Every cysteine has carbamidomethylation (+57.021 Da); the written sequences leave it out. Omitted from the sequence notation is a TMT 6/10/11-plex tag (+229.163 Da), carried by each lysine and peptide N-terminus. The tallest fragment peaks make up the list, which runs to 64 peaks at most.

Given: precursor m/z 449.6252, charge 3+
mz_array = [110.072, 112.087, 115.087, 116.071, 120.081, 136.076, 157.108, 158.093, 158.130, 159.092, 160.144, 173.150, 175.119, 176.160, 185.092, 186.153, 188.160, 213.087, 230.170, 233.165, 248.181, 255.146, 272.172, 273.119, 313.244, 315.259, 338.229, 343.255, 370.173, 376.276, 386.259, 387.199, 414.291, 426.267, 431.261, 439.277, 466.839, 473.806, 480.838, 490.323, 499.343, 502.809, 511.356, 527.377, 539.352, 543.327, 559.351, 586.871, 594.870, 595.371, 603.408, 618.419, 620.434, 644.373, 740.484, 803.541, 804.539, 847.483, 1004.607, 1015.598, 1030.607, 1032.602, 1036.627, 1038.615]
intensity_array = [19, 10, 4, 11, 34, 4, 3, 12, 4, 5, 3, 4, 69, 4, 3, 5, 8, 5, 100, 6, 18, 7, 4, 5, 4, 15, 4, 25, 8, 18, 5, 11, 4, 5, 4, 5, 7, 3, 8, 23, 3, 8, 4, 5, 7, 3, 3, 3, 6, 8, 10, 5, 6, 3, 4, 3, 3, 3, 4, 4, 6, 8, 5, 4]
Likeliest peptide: IFIKPDR - fairly high, 95%
Modified residues: only the fixed ones; Calculated mass: 1345.8488 Da; Mass error: +3.7 ppm; Share of listed intensity explained: 57%; Bond coverage: 5 of 6; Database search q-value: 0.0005; Protein match: Large ribosomal subunit protein uL11m (Mrpl11, Q9CQF0); Protein positions: 70-76; Protein's organism: Mus musculus; Order taken from the database: P5-D6
Fragment assignments:
| m/z | ion |
|---|---|
| 175.12 | y1 |
| 387.20 | y3 |
| 1004.61 | y6 |
| 502.81 | y6^2 |
| 343.26 | b1 |
| 490.32 | b2 |
| 603.41 | b3 |
| 480.84 | b4^2 |
| 586.87 | b6^2 |
| 157.11 | y1-H2O |
| 158.09 | y1-NH3 |
| 273.12 | y2-NH3 |
| 370.17 | y3-NH3 |
| 315.26 | a1 |
| 618.42 | int FIK |
| 112.09 | immonium R-NH3 |
| 120.08 | immonium F |
| 230.17 | intact tag |

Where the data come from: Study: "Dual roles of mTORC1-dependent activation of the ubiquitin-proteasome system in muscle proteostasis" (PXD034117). The origin of the sample is Mus musculus. Digestion of the proteins employed trypsin. MS/MS acquired on Q Exactive HF.